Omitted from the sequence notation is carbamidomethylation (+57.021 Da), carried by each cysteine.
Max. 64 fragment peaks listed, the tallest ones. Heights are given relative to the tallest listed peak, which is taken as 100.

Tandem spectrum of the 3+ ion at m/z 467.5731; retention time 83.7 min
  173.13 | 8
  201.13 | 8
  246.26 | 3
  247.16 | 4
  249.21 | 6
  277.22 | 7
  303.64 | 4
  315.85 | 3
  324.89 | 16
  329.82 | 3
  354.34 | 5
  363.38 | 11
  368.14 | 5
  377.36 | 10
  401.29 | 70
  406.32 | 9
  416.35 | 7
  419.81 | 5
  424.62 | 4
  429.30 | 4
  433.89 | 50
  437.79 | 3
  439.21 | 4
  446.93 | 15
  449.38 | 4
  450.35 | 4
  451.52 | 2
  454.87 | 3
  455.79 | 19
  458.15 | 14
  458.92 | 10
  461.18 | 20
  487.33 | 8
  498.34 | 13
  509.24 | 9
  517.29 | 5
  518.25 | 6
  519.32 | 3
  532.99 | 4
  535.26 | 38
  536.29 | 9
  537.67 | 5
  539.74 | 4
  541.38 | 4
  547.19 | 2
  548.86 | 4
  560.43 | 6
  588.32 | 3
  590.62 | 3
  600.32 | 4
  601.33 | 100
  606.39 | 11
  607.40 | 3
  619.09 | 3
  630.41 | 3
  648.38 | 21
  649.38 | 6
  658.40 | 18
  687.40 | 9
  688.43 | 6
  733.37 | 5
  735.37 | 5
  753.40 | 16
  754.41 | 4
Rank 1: EHEIPFLETSAK - 0.99
Modified residues: none | Elemental formula: C63H97N15O21 | Monoisotopic mass: 1399.6983 Da | Precursor mass error: -0.6 ppm | Intensity explained: 38% | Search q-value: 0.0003
Ion assignments: 201.13 = y2-NH3, 324.89 = y6++, 377.36 = b6++, 406.32 = y4, 433.89 = b7++, 446.93 = y8++, 498.34 = b8++, 509.24 = b4, 517.29 = y5-H2O, 518.25 = y5-NH3, 535.26 = y5, 536.29 = y5 13C, 548.86 = b9++, 588.32 = b5-H2O, 606.39 = b5, 607.40 = b5 13C, 648.38 = y6, 649.38 = y6 13C, 735.37 = b6-H2O, 753.40 = b6, 754.41 = b6 13C

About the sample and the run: This sample is of Magallana gigas origin. Sample conditions: material: gill mitochondria; extract: phosphoprotein-enriched mitochondrial proteins. Digestion was done with trypsin. Which fragmentation method? CID. Fragment masses are of low resolution, good to about 0.5 m/z.